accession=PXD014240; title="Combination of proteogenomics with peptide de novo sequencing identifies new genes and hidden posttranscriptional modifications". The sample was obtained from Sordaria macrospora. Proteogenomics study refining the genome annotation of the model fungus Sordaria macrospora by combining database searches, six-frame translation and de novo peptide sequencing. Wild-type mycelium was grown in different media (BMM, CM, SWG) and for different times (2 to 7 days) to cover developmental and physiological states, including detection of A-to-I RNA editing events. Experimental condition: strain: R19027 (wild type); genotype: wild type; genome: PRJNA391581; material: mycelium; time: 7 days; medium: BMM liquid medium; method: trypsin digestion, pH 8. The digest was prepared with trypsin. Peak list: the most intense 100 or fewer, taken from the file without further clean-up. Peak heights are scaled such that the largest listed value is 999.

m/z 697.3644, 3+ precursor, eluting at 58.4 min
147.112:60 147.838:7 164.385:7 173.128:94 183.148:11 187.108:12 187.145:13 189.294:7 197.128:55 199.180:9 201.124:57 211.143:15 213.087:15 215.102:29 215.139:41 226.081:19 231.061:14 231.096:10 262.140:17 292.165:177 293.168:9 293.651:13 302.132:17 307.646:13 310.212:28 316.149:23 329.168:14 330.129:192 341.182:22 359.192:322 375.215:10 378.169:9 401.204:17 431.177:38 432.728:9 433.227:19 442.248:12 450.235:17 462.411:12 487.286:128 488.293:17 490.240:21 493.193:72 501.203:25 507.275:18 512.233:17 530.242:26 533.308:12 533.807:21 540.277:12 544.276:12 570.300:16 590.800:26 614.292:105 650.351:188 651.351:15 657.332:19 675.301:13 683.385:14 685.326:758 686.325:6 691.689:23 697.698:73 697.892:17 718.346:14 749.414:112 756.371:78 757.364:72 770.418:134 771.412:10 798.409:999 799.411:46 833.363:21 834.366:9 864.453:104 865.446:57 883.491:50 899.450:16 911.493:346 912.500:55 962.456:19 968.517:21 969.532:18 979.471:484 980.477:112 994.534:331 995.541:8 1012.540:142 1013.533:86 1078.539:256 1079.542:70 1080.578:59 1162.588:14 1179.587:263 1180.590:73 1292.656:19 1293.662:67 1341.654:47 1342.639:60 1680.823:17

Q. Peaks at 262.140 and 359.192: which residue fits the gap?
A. Here the gap is 97.052, a match for proline (P) with its residue mass of 97.053.

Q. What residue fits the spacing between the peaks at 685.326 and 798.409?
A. The peaks are 113.083 apart, matching leucine or isoleucine (L/I) with residue mass 113.084.

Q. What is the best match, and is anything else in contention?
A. DDRNLAILTVDDVYKPDK, 99%

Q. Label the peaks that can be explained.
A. 147.112 is y1, 173.128 is int. TV-28, 187.108 is int. VD-28, 187.145 is int. LT-28, 197.128 is int. LT-18, 201.124 is int. TV, 213.087 is int. PD, 215.102 is int. VD, 215.139 is int. LT, 231.061 is b2, 262.140 is y2, 292.165 is int. YK, 293.168 is int. YK M+1, 307.646 is b5(2+), 316.149 is int. TVD, 330.129 is int. VDD, 341.182 is y3-18, 359.192 is y3, 375.215 is y6(2+), 431.177 is int. TVDD, 432.728 is y7(2+), 487.286 is y4, 488.293 is y4 M+1, 490.240 is y8(2+), 493.193 is int. DDVY, 501.203 is b4, 614.292 is b5, 650.351 is y5, 651.351 is y5 M+1, 657.332 is a6, 685.326 is b6, 686.325 is b6 M+1, 691.689 is prec-17(3+), 749.414 is y6, 770.418 is a7, 798.409 is b7, 799.411 is b7 M+1, 864.453 is y7, 911.493 is b8, 912.500 is b8 M+1, 962.456 is y8-17, 979.471 is y8, 980.477 is y8 M+1, 994.534 is b9-18, 995.541 is b9-18 M+1, 1012.540 is b9, 1078.539 is y9, 1079.542 is y9 M+1, 1179.587 is y10, 1180.590 is y10 M+1, 1292.656 is y11, 1341.654 is b12